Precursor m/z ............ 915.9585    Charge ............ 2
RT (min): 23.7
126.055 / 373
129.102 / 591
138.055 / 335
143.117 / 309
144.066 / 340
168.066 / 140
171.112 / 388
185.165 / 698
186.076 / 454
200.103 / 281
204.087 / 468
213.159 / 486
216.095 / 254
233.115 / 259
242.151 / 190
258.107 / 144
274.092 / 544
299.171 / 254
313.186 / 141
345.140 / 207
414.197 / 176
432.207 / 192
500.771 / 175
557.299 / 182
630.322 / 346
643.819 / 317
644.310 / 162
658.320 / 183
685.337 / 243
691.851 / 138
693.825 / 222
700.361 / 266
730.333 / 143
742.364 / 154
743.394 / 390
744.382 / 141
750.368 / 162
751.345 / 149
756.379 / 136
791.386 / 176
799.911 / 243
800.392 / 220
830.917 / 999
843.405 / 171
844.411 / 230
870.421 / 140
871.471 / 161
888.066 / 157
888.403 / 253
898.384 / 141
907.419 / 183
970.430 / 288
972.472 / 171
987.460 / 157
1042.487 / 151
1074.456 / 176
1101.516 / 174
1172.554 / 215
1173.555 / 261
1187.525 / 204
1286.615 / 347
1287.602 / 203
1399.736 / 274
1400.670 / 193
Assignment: LVSQETGEKEANIQAVD - 0.90
Calculated mass: 1829.9007 Da | Explained intensity: 28% | Organism: Homo sapiens | Precursor neutral mass: 1829.902 Da | Order not shown by the fragments: L1-V2, S3-E5, T6-E8, K9-N12, Q14-A15, V16-D17
Ions assigned:
185.165 a(2)+
213.159 b(2)+
1286.615 b(12)+
643.819 b(12)++
1399.736 b(13)+
700.361 b(13)++
233.115 y(2)+
299.171 internal ANI
799.911 b(15)++
844.411 b(8)+
693.825 y(13)-NH3++
345.140 internal SQE
432.207 y(4)+
557.299 b(5)+
414.197 y(4)-H2O+
791.386 b(15)-NH3++
691.851 b(13)-NH3++

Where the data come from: The sample derives from Homo sapiens. Serum mixed with guanidine hydrochloride; peptides separated from proteins by 10 kDa ultrafiltration; desalted on C18 SPE; nano-LC-MS/MS on Q Exactive HF, label-free. The sample: material: blood serum; clinical group: healthy; extract: endogenous peptides (below 10 kDa ultrafiltrate, C18 desalted). Digestion enzyme: none used. Spectrometer: Q Exactive HF.